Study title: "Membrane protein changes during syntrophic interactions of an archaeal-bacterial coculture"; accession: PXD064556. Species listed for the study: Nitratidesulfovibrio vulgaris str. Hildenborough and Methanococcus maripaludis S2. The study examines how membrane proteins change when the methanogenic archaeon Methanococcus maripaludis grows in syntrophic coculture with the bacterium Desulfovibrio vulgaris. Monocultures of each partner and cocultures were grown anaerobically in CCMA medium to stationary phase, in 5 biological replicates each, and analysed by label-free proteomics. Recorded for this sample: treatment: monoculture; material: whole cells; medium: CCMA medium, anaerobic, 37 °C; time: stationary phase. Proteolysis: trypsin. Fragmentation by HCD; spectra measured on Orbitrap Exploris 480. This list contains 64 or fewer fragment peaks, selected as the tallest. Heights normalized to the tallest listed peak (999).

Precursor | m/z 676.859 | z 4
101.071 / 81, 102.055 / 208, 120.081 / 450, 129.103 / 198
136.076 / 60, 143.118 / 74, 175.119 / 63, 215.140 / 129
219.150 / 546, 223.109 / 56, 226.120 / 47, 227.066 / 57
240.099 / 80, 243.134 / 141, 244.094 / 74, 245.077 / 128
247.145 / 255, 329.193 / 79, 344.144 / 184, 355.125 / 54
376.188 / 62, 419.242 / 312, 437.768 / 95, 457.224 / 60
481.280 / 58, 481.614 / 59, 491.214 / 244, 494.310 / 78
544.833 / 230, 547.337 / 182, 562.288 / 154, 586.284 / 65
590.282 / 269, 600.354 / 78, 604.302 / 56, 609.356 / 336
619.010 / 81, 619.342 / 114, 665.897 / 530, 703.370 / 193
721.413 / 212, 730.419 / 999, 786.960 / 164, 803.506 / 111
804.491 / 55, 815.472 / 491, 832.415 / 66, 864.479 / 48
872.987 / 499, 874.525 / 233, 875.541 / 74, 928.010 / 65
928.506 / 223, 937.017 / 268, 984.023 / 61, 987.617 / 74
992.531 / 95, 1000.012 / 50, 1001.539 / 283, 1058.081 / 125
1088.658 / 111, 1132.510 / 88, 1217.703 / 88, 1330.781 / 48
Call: FVEDVLEQDGIELETLAQKKPFR
Estimated probability: 0.90
Lower-ranked matches: -
Calculated mass: 2703.4119 Da | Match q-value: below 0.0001 | Residues the ladder does not order: F1-V2, A17-K19, P21-F22
Labelled peaks: 730.419: y12^2, 219.150: a2, 665.897: y11^2, 872.987: y15^2, 815.472: y14^2, 120.081: immonium F, 609.356: y10^2, 419.242: y3, 1001.539: y17^2, 590.282: b5, 937.017: y16^2, 247.145: b2, 491.214: b4, 874.525: y7, 544.833: y9^2, 928.506: y16-NH3^2, 721.413: y12-H2O^2, 102.055: immonium E, 703.370: b6, 344.144: int. VED, 547.337: y4, 786.960: y13^2, 562.288: a5, 243.134: int. LE, 215.140: int. TL, 245.077: int. ED, 1058.081: y18^2, 1088.658: y9, 992.531: y17-H2O^2, 437.768: y7^2, 1132.510: b10, 1217.703: y10, 101.071: immonium Q, 494.310: y8^2, 600.354: y10-H2O^2, 244.094: int. QD, 987.617: y8, 832.415: b7, 928.010: y16-H2O^2, 175.119: y1, 376.188: b3, 227.066: int. ED-H2O, 1330.781: y11, 864.479: y15-NH3^2